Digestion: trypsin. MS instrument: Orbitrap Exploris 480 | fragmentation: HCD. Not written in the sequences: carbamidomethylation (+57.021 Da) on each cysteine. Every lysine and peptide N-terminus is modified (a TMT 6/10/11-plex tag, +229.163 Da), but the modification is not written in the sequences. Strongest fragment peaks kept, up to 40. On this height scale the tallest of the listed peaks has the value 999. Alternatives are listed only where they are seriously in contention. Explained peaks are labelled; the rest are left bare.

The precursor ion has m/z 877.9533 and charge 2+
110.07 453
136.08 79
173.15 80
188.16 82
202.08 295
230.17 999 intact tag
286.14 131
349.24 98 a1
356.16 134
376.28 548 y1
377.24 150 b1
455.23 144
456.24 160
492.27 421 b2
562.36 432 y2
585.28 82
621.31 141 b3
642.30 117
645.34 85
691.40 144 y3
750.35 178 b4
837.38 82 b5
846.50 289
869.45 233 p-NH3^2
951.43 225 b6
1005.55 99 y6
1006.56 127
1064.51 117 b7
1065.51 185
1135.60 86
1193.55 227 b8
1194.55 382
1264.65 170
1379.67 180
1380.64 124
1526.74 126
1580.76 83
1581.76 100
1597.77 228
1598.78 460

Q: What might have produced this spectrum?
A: FDEESNLEWK
Match probability: 0.99
Runners-up: none close